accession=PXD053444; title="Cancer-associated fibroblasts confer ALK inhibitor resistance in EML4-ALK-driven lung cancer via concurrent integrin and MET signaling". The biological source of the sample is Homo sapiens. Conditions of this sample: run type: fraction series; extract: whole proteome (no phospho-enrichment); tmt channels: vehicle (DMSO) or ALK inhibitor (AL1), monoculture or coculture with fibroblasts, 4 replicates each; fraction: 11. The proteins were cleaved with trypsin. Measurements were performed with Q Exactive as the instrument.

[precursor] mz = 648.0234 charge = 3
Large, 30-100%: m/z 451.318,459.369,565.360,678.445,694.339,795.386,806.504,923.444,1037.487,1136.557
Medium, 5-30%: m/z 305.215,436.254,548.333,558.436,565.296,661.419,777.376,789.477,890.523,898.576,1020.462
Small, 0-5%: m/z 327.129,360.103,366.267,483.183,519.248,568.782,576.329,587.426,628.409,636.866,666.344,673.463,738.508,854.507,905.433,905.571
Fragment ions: 451.318 y1 +K[+304.2071]; 565.360 y2 +N; 678.445 y3 +L; 806.504 y4 +Q; 905.571 y5 +V; 436.254 b1 +[+304.2071]-M; 565.296 b2 +E; 694.339 b3 +E; 795.386 b4 +T; 923.444 b5 +Q; 1037.487 b6 +N; 1136.557 b7 +V; 548.333 y2-NH3; 661.419 y3-NH3; 789.477 y4-NH3; 777.376 b4-H2O; 905.433 b5-H2O; 1020.462 b6-NH3; 666.344 a3; 305.215 whole tag
Proposed peptide: [+304.2071]-MEETQNVQLNK[+304.2071]
Probability correct: 99%
Modifications: a TMTpro tag on the N-terminus and a TMTpro tag on K11
Theoretical neutral mass: 1941.0487 Da
Precursor error: -0.1 ppm
Bonds covered: 10 of 10
Taxon: Homo sapiens
Precursor neutral mass: 1941.048 Da
Order not fixed by the main ion series: none